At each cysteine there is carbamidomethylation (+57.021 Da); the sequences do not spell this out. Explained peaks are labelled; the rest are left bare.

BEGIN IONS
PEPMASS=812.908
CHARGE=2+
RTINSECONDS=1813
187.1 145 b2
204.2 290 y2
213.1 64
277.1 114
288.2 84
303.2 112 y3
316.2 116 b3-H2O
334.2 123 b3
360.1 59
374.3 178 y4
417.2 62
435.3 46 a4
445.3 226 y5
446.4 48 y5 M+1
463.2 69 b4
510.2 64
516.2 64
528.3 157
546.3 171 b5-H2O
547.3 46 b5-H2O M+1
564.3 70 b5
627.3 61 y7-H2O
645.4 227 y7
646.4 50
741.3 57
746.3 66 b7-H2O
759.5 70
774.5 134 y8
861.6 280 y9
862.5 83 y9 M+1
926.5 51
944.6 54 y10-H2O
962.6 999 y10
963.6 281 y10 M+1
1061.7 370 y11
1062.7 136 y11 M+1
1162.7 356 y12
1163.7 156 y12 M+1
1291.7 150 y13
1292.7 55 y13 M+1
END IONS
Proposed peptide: EGFETVTSESIAAVGK
Confidence: 99%
Next best: none in contention
Modified residues: none | Formula: C70H113N17O27 | Backbone bonds with an ion: 12 of 15 | Protein: Carbamoyl-phosphate synthase L chain ATP-binding (Nmar_0273, A9A341) | Residues: 179-194 | Organism: Nitrosopumilus maritimus

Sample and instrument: Sample from Nitrosopumilus maritimus SCM1. Conditions of this sample: strain: SCM1; material: whole cells; medium: trace metal clean medium with 1 mM ammonia. Digestion enzyme: trypsin. Recorded on Orbitrap Fusion. Fragment tolerance: 0.5 m/z.